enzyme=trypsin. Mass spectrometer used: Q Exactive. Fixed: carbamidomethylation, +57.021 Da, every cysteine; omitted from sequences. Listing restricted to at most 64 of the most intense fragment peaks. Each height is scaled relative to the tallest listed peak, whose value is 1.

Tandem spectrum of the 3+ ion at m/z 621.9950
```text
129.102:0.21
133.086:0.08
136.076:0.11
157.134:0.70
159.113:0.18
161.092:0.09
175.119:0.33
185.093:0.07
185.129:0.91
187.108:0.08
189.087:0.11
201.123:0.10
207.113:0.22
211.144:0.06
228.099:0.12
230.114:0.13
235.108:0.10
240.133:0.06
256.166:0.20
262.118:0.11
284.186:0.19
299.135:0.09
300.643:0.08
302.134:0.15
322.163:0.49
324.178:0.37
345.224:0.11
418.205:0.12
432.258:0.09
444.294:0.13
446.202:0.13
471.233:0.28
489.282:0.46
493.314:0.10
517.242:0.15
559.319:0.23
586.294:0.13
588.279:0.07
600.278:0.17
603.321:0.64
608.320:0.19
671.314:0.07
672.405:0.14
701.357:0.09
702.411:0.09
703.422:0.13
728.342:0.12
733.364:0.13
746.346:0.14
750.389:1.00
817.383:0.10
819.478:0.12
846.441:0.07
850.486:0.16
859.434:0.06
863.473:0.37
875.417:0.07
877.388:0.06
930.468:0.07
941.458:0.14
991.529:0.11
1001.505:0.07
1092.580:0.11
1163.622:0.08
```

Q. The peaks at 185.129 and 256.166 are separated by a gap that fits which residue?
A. The separation is 71.037, consistent with alanine (A) at residue mass 71.037.

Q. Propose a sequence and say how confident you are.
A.
1. ALAPSGGFATQIFNGGSLR (99%)

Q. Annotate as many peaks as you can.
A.
175.12 → y1
432.26 → y4
489.28 → y5
603.32 → y6
750.39 → y7
863.47 → y8
991.53 → y9
1092.58 → y10
1163.62 → y11
185.13 → b2
256.17 → b3
701.36 → b8
1001.51 → b11
586.29 → y6-NH3
733.36 → y7-NH3
846.44 → y8-NH3
157.13 → a2
185.09 → internal PS
201.12 → internal SL
230.11 → internal TQ
262.12 → internal FN
299.14 → internal PSGG
446.20 → internal PSGGF
517.24 → internal PSGGFA
Probably mixed in: SVDISESSNEFLDVVAR (3+, m/z 622.97): b2 187.11, b3 302.13, y3 345.22, y4 444.29, y5 559.32, y6 672.41, y7 819.48